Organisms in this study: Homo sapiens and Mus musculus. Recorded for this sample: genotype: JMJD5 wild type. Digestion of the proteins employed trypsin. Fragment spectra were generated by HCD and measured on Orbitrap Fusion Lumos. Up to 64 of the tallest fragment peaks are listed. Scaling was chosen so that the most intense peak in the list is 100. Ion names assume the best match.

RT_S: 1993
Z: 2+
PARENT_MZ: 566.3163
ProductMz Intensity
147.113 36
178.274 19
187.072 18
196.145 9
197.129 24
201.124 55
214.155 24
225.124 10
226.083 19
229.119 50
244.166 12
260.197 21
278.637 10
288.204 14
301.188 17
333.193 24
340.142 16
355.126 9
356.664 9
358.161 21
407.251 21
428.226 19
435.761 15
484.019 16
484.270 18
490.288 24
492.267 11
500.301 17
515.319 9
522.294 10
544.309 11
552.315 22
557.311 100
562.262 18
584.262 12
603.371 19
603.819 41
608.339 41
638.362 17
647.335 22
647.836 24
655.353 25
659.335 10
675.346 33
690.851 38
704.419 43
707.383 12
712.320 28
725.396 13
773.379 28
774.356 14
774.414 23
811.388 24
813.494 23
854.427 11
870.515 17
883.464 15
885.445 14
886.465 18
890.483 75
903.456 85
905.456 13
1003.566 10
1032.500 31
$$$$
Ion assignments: 147.11 is y(1) | 214.16 is a(2) | 225.12 is b(2)-NH3 | 260.20 is y(2) | 490.29 is y(4) | 557.31 is precursor-H2O++ | 603.37 is y(5) | 704.42 is y(6) | 854.43 is b(8)-H2O | 890.48 is y(8) | 1003.57 is y(9)
Candidates:
  QLGETLTELK | confident
Formula: C49H86N12O18 | Calculated monoisotopic mass: 1130.6183 Da | Precursor error: -0.2 ppm | Matched intensity: 25% | Residues whose order the peaks leave open: G3-E4, T7-E8